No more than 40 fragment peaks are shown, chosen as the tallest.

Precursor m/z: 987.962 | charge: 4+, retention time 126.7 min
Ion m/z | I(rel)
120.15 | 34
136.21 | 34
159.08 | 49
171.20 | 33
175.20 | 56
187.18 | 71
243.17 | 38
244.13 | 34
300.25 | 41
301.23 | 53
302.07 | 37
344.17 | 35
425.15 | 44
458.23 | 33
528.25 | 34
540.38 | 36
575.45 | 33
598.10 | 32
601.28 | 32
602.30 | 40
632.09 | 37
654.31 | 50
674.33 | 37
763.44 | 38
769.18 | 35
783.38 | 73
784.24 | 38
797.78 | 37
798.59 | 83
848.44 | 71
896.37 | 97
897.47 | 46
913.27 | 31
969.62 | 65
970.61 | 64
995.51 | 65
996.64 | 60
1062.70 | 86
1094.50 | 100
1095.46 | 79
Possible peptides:
1. SVNSM[+15.9949]GLGMM[+15.9949]GGGSLDDALGELETGSADAVVVLENDLHR - 35%
2. SVNSM[+15.9949]GLGM[+15.9949]MGGGSLDDALGELETGSADAVVVLENDLHR - 35%
3. SVNSMGLGM[+15.9949]M[+15.9949]GGGSLDDALGELETGSADAVVVLENDLHR - 15%
The site of the modification is ambiguous.
Labelled peaks for the first candidate: a2 (159.08) | y1 (175.20) | b2 (187.18) | b3 (301.23) | y3 (425.15) | y4 (540.38) | y5 (654.31) | y6 (783.38) | y6 M+1 (784.24) | y7 (896.37) | y7 M+1 (897.47) | b19++ or y17++ (913.27) | y8 (995.51) | y20++ (1062.70) | y9 (1094.50) | y9 M+1 (1095.46)

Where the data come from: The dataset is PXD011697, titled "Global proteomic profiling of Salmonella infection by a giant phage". The sample comes from Salmonella phage SPN3US. Experimental condition: material: cells; medium: M9CA medium with glucose. The digesting enzyme was trypsin. Run on Orbitrap Fusion Lumos. MS2 resolution: low (0.5 m/z tolerance).